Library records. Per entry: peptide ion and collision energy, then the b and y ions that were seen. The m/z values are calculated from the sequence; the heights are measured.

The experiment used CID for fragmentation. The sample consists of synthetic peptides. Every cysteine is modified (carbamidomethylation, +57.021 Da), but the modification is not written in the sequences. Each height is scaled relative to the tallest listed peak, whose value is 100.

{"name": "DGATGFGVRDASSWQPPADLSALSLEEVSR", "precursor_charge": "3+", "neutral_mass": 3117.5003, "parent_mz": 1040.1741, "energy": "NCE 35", "Mz": [490.262,602.333,619.305,695.365,704.318,705.320,732.389,743.891,768.347,792.417,816.874,819.421,856.447,861.421,900.919,932.505,949.486,958.432,976.448,993.002,1003.542,1014.974,1047.485,1058.490,1090.574,1094.009,1134.517,1150.551,1194.067,1203.658,1207.601,1221.549,1250.609,1285.646,1315.130,1318.685,1359.180,1379.651,1387.691,1389.722,1407.629,1429.186,1438.215,1472.702,1473.733,1486.775,1535.687,1583.828,1711.886], "i": [2,1,4,2,4,1,4,1,5,100,3,11,6,2,1,8,4,3,6,3,6,6,2,3,7,3,4,9,5,6,3,4,3,3,2,3,2,2,1,2,8,3,2,3,2,5,26,17,1], "label": ["y4","y11++","y5","y13++","b14++","b8","y6","y14++","b15++","y15++","b16++","y7","y16++","b9","b18++","y8","y17++","b19++","b10","y18++","y9","b20++","b11","b21++","y10","b22++","b12","b23++","b24++","y11","y22++","b13","b25++","y24++","b26++","y12","y25++","b27++","y26++","y13","b14","b28++","y27++","b29++","y28++","y14","b15","y15","y16"]}

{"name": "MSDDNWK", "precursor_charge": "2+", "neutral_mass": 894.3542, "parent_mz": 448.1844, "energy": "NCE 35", "Mz": [147.113,219.080,333.192,334.107,562.262,563.177,677.289,749.256,764.321], "i": [2,13,3,3,7,2,59,1,100], "label": ["y1","b2","y2","b3","y4","b5","y5","b6","y6"]}

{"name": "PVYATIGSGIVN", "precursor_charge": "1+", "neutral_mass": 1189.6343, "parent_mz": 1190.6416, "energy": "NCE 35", "Mz": [360.192,431.229,532.277,546.288,645.361,659.372,702.382,760.420,789.414,831.457,846.436,959.520,994.520,1058.588], "i": [1,6,6,4,17,6,6,6,8,3,27,87,6,100], "label": ["b3","b4","b5","y6","b6","y7","b7","y8","b8","y9","b9","b10","y10","b11"]}

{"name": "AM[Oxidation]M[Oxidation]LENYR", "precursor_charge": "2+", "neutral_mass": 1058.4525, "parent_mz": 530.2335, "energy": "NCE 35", "Mz": [175.119,219.080,338.182,366.115,421.197,452.225,479.199,494.715,581.268,608.242,694.352,722.285,841.387,885.348], "i": [7,19,17,19,13,33,17,31,42,16,40,9,100,10], "label": ["y1","b2","y2","b3","y6++","y3","b4","y7++","y4","b5","y5","b6","y6","b7"]}

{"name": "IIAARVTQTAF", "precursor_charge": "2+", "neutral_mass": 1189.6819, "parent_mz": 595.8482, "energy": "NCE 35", "Mz": [227.175,237.123,298.213,312.713,338.171,369.250,427.266,447.246,466.230,477.790,482.764,513.309,525.351,539.306,567.277,624.419,666.346,725.467,822.447,853.525,893.484,954.573,964.521,1025.610,1077.605], "i": [6,4,3,2,14,2,2,2,13,44,8,100,8,7,8,11,3,20,3,48,5,15,21,19,1], "label": ["b2","y2","b3","b6++","y3","b4","b8++","y8++","y4","b9++","y9++","b10++","b5","y10++","y5","b6","y6","b7","y7","b8","y8","b9","y9","b10","y10"]}

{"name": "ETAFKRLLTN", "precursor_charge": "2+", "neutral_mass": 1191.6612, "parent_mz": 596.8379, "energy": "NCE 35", "Mz": [231.098,234.108,302.135,347.193,367.203,372.740,446.274,449.203,460.277,480.287,481.793,530.811,532.317,577.298,616.378,733.399,744.473,846.483,891.541,959.567,962.578,1060.615], "i": [4,22,7,2,4,4,20,2,4,18,51,78,100,13,47,11,33,11,18,20,7,4], "label": ["b2","y2","b3","y3","b6++","y6++","y7++","b4","y4","b8++","y8++","b9++","y9++","b5","y5","b6","y6","b7","y7","b8","y8","b9"]}

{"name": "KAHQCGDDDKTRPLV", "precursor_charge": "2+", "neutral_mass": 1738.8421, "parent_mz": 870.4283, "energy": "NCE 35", "Mz": [337.198,465.257,484.324,558.288,578.246,585.372,625.287,638.304,682.309,702.333,706.820,713.467,755.347,770.862,797.336,806.381,811.889,828.494,912.363,943.521,1027.390,1058.548,1115.569,1155.485,1256.532,1275.600,1403.658,1412.634,1540.717], "i": [6,7,3,2,4,9,3,3,5,9,22,70,1,100,41,52,41,48,29,36,47,5,21,8,1,23,8,4,1], "label": ["b3","b4","y4","y10++","b10++","y5","b5","y11++","b6","y12++","b12++","y6","b13++","y13++","b7","y14++","b14++","y7","b8","y8","b9","y9","y10","b10","b11","y11","y12","b12","y13"]}

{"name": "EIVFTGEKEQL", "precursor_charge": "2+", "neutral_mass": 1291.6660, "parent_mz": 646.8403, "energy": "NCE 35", "Mz": [243.134,260.160,342.202,389.203,476.243,489.271,517.298,525.777,581.293,582.319,590.318,703.362,776.383,804.410,904.477,951.478,1033.520,1050.547,1161.579], "i": [21,7,19,3,9,10,42,34,100,4,21,63,11,48,5,53,21,24,8], "label": ["b2","y2","b3","y3","y8++","b4","y4","y9++","b10++","y10++","b5","y6","b7","y7","b8","y8","b9","y9","b10"]}

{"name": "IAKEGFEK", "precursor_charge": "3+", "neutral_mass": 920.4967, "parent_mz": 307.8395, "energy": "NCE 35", "Mz": [147.113,157.115,185.128,369.195,388.203,404.714,609.288], "i": [1,2,2,20,1,100,2], "label": ["y1","b3++","b2","y6++","b7++","y7++","y5"]}

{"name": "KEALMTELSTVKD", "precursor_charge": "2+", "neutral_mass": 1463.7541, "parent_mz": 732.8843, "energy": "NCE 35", "Mz": [258.145,262.140,329.182,361.208,442.266,458.744,462.256,502.260,512.255,549.288,568.797,573.307,602.318,604.316,662.372,666.366,668.837,674.354,791.415,803.397,892.462,916.481,1003.513,1023.503,1104.561,1136.587,1203.629,1207.624,1336.667], "i": [8,26,5,7,12,1,9,2,3,24,1,23,2,1,23,9,2,13,16,23,55,29,18,51,22,18,100,46,44], "label": ["b2","y2","b3","y3","b4","b8++","y4","b9++","y9++","y5","y10++","b5","b11++","y11++","y6","b12++","y12++","b6","y7","b7","y8","b8","b9","y9","b10","y10","b11","y11","y12"]}

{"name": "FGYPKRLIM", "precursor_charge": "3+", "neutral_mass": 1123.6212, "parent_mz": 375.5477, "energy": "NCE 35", "Mz": [150.058,205.097,379.241,460.773,488.292,489.284,757.475], "i": [3,3,3,14,5,100,1], "label": ["y1","b2","y6++","y7++","b8++","y8++","y6"]}

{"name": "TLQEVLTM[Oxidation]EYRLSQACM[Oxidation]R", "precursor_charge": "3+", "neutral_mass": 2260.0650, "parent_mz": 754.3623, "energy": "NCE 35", "Mz": [215.139,322.154,341.144,343.198,441.202,472.240,482.185,519.253,553.222,571.309,600.784,665.306,681.281,684.393,690.845,738.823,747.387,768.313,785.440,789.347,790.903,845.889,854.932,881.397,890.451,895.423,932.476,959.945,970.466,1023.974,1043.984,1061.518,1224.582,1380.683], "i": [1,3,2,4,2,8,16,24,25,14,13,19,21,21,49,20,2,17,3,51,31,84,12,13,22,33,3,64,3,100,4,4,7,3], "label": ["b2","y2","y5++","b3","y7++","b4","y3","y8++","y4","b5","y9++","y10++","y5","b6","b11++","y11++","b12++","y6","b7","y12++","b13++","y13++","b14++","y7","b15++","y14++","b8","y15++","b16++","y16++","b17++","b9","b10","b11"]}

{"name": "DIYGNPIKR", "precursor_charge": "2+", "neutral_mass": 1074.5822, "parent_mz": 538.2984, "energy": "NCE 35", "Mz": [175.119,229.118,303.214,314.200,342.711,392.182,416.298,424.243,449.203,480.785,513.351,563.246,627.394,684.415,773.383,847.478], "i": [4,7,3,2,4,2,5,100,3,35,27,2,9,35,1,33], "label": ["y1","b2","y2","y5++","y6++","b3","y3","y7++","b4","y8++","y4","b5","y5","y6","b7","y7"]}